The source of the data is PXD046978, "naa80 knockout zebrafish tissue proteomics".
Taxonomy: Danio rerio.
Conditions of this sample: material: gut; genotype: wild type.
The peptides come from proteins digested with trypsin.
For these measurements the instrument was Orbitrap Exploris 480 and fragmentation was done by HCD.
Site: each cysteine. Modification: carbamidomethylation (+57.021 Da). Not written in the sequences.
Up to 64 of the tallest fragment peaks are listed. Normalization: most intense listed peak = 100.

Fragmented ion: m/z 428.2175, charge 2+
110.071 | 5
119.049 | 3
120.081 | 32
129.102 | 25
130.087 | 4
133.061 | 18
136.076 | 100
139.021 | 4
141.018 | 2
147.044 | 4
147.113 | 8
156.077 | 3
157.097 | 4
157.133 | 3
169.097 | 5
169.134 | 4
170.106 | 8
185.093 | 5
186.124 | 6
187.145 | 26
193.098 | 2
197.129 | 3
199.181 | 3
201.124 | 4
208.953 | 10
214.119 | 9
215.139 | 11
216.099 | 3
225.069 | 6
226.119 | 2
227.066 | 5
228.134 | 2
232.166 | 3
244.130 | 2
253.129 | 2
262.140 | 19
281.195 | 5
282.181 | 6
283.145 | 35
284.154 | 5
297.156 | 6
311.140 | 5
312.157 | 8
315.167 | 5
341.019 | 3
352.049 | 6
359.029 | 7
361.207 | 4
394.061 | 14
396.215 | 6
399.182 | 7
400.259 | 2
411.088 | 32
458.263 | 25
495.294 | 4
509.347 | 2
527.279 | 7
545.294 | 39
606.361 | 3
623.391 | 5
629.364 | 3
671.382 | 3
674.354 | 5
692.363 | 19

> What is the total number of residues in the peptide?
It has 7 residues.

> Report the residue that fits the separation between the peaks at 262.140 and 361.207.
A residue mass of 99.068, that of valine (V), matches the observed gap of 99.067.

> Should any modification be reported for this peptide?
No, nothing to report.

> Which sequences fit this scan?
YFSPVDK
Assignment confidence: 0.99

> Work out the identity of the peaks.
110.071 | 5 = ?
119.049 | 3 = ?
120.081 | 32 = Imm-F
129.102 | 25 = y1-18
130.087 | 4 = y1-17
133.061 | 18 = ?
136.076 | 100 = Imm-Y
139.021 | 4 = ?
141.018 | 2 = ?
147.044 | 4 = ?
147.113 | 8 = y1
156.077 | 3 = ?
157.097 | 4 = int(SP-28)
157.133 | 3 = ?
169.097 | 5 = ?
169.134 | 4 = int(PV-28)
170.106 | 8 = ?
185.093 | 5 = int(SP)
186.124 | 6 = ?
187.145 | 26 = ?
193.098 | 2 = ?
197.129 | 3 = int(PV)
199.181 | 3 = ?
201.124 | 4 = ?
208.953 | 10 = ?
214.119 | 9 = ?
215.139 | 11 = ?
216.099 | 3 = ?
225.069 | 6 = ?
226.119 | 2 = ?
227.066 | 5 = ?
228.134 | 2 = ?
232.166 | 3 = ?
244.130 | 2 = y2-18
253.129 | 2 = ?
262.140 | 19 = y2
281.195 | 5 = ?
282.181 | 6 = ?
283.145 | 35 = a2
284.154 | 5 = ?
297.156 | 6 = ?
311.140 | 5 = b2
312.157 | 8 = int(PVD)
315.167 | 5 = ?
341.019 | 3 = ?
352.049 | 6 = ?
359.029 | 7 = ?
361.207 | 4 = y3
394.061 | 14 = ?
396.215 | 6 = ?
399.182 | 7 = ?
400.259 | 2 = ?
411.088 | 32 = ?
458.263 | 25 = y4
495.294 | 4 = ?
509.347 | 2 = ?
527.279 | 7 = y5-18
545.294 | 39 = y5
606.361 | 3 = ?
623.391 | 5 = ?
629.364 | 3 = ?
671.382 | 3 = ?
674.354 | 5 = y6-18
692.363 | 19 = y6

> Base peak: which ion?
That peak, m/z 136.076, is Imm-Y: the immonium ion of tyrosine.

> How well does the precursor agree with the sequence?
m/z calculated: 428.2160. Resulting error: +3.5 ppm.

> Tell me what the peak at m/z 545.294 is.
The m/z 545.294 peak is y5, meaning the last 5 residues (SPVDK), charge 1+.

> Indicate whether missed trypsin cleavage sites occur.
Count: 0.